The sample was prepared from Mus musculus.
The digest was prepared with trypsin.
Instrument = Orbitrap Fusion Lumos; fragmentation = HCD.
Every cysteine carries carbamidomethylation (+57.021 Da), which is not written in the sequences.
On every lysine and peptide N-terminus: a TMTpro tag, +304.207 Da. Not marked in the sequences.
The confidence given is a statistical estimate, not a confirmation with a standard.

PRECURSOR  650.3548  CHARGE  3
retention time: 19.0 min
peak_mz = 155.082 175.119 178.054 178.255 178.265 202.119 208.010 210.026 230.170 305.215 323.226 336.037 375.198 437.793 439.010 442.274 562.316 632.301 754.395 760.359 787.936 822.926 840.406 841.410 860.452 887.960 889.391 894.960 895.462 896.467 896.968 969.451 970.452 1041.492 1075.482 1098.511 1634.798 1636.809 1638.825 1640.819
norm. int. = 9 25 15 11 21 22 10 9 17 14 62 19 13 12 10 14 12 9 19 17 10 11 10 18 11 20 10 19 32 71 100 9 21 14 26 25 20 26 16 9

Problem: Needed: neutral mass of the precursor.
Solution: M = (m/z − 1.00728) × 3 = 1948.043 Da.

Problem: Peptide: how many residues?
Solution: Residues: 11.

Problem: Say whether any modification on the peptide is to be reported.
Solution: No.

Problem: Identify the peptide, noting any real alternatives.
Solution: HKWEQAGEAER
P(correct): 99%
Alternatives: none in contention

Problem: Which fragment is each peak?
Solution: y1 = 175.119, cleaved tag = 305.215, y3 = 375.198, b2^2+ = 437.793, b1 = 442.274, y6 = 632.301, y10^2+ = 754.395, y7 = 760.359, b8^2+ = 787.936, y9 = 1075.482

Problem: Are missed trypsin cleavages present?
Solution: Yes; the enzyme missed 1, after K2.

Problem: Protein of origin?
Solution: H-2 class I histocompatibility antigen, K-B alpha chain (H2-K1, P01901), residues 166 to 176 (not unique: other genes encoding it, 2).